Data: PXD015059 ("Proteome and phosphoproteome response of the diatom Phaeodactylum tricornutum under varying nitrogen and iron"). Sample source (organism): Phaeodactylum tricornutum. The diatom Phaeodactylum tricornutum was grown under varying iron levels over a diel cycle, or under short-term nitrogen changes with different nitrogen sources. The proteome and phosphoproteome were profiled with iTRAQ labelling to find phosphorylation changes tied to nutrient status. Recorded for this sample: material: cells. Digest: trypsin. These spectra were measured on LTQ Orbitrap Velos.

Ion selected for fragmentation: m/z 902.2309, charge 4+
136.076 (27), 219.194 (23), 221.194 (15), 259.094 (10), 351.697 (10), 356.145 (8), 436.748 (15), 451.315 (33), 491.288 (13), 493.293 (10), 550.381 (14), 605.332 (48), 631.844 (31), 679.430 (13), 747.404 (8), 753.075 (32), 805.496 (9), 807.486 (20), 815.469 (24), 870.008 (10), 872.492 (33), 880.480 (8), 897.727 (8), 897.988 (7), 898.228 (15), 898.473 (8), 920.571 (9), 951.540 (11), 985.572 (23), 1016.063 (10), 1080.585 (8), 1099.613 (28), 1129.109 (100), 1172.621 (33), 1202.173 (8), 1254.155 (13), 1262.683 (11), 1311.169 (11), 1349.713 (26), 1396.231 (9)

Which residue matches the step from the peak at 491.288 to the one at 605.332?
The residue mass of asparagine (N) is 114.043, which matches the gap of 114.044.

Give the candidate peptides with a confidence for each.
[iTRAQ8plex]-WNPLGLNYSPEEYEEK[iTRAQ8plex]QLQEVK[iTRAQ8plex] (very high)

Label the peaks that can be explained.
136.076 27 imm. Y
219.194 23 ?
221.194 15 ?
259.094 10 EE internal
351.697 10 ?
356.145 8 PEE internal
436.748 15 ?
451.315 33 y1
491.288 13 b1
493.293 10 ?
550.381 14 y2
605.332 48 b2
631.844 31 ?
679.430 13 y3
747.404 8 ?
753.075 32 y13^3+
805.496 9 y8^2+
807.486 20 y4
815.469 24 b4
870.008 10 y9^2+
872.492 33 b5
880.480 8 ?
897.727 8 precursor-H2O^4+
897.988 7 precursor-NH3^4+
898.228 15 ?
898.473 8 ?
920.571 9 y5
951.540 11 y10^2+
985.572 23 b6
1016.063 10 y11^2+
1080.585 8 y12^2+
1099.613 28 b7
1129.109 100 y13^2+
1172.621 33 y14^2+
1202.173 8 ?
1254.155 13 y15^2+
1262.683 11 b8
1311.169 11 y16^2+
1349.713 26 b9
1396.231 9 y18^2+

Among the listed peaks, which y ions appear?
y1, y2, y3, y4, y5, y8, y9, y10, y11, y12, y13, y14, y15, y16 and y18.

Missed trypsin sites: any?
1, after K16.